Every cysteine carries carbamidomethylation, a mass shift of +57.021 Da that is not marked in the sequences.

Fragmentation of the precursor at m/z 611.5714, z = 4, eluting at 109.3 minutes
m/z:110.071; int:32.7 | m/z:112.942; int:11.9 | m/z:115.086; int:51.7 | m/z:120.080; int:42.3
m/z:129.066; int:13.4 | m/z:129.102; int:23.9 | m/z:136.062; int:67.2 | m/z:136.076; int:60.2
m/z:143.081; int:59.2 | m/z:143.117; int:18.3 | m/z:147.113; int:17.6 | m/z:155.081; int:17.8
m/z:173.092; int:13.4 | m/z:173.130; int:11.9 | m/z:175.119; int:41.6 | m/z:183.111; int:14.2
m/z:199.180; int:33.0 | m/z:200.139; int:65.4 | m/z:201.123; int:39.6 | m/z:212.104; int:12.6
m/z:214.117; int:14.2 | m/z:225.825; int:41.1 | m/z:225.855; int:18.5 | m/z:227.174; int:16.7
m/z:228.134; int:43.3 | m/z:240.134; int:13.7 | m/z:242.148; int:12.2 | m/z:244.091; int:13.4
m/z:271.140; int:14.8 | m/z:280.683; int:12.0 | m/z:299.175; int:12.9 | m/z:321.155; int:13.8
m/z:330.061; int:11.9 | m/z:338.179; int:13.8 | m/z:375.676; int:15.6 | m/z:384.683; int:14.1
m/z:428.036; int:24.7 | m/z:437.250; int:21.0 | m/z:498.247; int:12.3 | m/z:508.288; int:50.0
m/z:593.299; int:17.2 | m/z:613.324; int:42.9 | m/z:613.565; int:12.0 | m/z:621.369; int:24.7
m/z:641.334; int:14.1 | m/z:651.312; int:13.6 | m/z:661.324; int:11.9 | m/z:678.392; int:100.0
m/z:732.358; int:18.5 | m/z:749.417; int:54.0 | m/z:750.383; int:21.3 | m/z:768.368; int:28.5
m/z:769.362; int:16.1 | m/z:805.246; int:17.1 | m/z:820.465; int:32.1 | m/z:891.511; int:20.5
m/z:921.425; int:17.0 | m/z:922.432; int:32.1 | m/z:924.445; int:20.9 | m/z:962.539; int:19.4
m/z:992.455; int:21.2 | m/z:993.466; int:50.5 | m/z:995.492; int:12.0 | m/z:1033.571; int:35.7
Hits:
#1 AAAGGGGPGTAVGATGSGIAAAAAGLAVYR - high
Formula: C104H171N33O35
Precursor error: -2.1 ppm
Intensity explained: 47%
Backbone bonds with an ion: 17 of 29
Neutral mass: 2442.256 Da
Specificity: one end was not made by the enzyme
Order taken from the database: G5-A11, V12-G13, T15-I19
What each peak is:
m/z:110.071; int:32.7; id:? | m/z:112.942; int:11.9; id:? | m/z:115.086; int:51.7; id:a2 | m/z:120.080; int:42.3; id:?
m/z:129.066; int:13.4; id:internal AG | m/z:129.102; int:23.9; id:? | m/z:136.062; int:67.2; id:? | m/z:136.076; int:60.2; id:Y immonium
m/z:143.081; int:59.2; id:b2 | m/z:143.117; int:18.3; id:? | m/z:147.113; int:17.6; id:? | m/z:155.081; int:17.8; id:internal GP
m/z:173.092; int:13.4; id:internal TA | m/z:173.130; int:11.9; id:? | m/z:175.119; int:41.6; id:y1 | m/z:183.111; int:14.2; id:?
m/z:199.180; int:33.0; id:? | m/z:200.139; int:65.4; id:? | m/z:201.123; int:39.6; id:? | m/z:212.104; int:12.6; id:internal GGP
m/z:214.117; int:14.2; id:b3 | m/z:225.825; int:41.1; id:? | m/z:225.855; int:18.5; id:? | m/z:227.174; int:16.7; id:?
m/z:228.134; int:43.3; id:internal AVG | m/z:240.134; int:13.7; id:? | m/z:242.148; int:12.2; id:internal GIA | m/z:244.091; int:13.4; id:?
m/z:271.140; int:14.8; id:b4 | m/z:280.683; int:12.0; id:? | m/z:299.175; int:12.9; id:? | m/z:321.155; int:13.8; id:y2-NH3
m/z:330.061; int:11.9; id:? | m/z:338.179; int:13.8; id:y2 | m/z:375.676; int:15.6; id:? | m/z:384.683; int:14.1; id:?
m/z:428.036; int:24.7; id:? | m/z:437.250; int:21.0; id:y3 | m/z:498.247; int:12.3; id:? | m/z:508.288; int:50.0; id:y4
m/z:593.299; int:17.2; id:? | m/z:613.324; int:42.9; id:? | m/z:613.565; int:12.0; id:? | m/z:621.369; int:24.7; id:y5
m/z:641.334; int:14.1; id:? | m/z:651.312; int:13.6; id:? | m/z:661.324; int:11.9; id:? | m/z:678.392; int:100.0; id:y6
m/z:732.358; int:18.5; id:? | m/z:749.417; int:54.0; id:y7 | m/z:750.383; int:21.3; id:? | m/z:768.368; int:28.5; id:b11
m/z:769.362; int:16.1; id:? | m/z:805.246; int:17.1; id:? | m/z:820.465; int:32.1; id:y8 | m/z:891.511; int:20.5; id:y9
m/z:921.425; int:17.0; id:? | m/z:922.432; int:32.1; id:? | m/z:924.445; int:20.9; id:b13 | m/z:962.539; int:19.4; id:y10
m/z:992.455; int:21.2; id:? | m/z:993.466; int:50.5; id:? | m/z:995.492; int:12.0; id:b14 | m/z:1033.571; int:35.7; id:y11

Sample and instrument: Organism: Homo sapiens. The sample: strain: Expi293F; material: purified recombinant PBAF complex bound to acetylated nucleosome; treatment: DSS cross-linking with ADP-BeF3. Digestion was done with trypsin. Fragment spectra were generated by HCD and measured on Q Exactive.